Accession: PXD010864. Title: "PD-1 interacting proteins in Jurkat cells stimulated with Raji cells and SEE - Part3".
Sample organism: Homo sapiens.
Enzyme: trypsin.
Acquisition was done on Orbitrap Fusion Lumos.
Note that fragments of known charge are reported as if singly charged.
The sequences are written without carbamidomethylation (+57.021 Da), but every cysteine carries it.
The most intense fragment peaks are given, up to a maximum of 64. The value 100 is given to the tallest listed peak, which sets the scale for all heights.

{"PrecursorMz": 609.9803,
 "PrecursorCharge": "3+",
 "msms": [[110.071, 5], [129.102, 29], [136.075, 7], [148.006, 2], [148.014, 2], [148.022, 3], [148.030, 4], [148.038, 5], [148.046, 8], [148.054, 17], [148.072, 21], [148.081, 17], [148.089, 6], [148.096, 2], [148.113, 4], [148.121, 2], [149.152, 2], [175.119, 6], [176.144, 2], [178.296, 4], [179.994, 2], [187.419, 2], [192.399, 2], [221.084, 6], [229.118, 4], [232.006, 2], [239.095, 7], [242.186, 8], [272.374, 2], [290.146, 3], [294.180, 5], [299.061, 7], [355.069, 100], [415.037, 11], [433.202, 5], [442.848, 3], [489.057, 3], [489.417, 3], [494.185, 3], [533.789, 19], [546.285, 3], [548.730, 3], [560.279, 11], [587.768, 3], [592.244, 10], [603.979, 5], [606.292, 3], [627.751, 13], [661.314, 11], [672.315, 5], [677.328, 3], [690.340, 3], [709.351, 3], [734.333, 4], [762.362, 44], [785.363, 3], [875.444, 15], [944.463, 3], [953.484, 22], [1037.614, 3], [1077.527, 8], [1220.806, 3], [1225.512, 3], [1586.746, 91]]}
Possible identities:
#1 LKN[+0.9840]KHEAMITDLEER, high
Mods: deamidation on N3; Molecular formula: C77H130N22O27S; Monoisotopic mass: 1826.9196 Da; Intensity explained: 41%; Backbone bonds with an ion: 9 of 14; Order not shown by the fragments: L1-K2, N3-K4, H5-E6, A7-M8
Peak identities: 110.071 = immonium H; 175.119 = y1; 229.118 = DL internal; 242.186 = b2; 433.202 = y3; 533.789 = b9++; 546.285 = y4; 603.979 = prec-H2O+++; 661.314 = y5; 672.315 = y11++; 762.362 = y6; 785.363 = y13-NH3++; 875.444 = y7; 953.484 = b8; 1077.527 = y9; 1586.746 = y13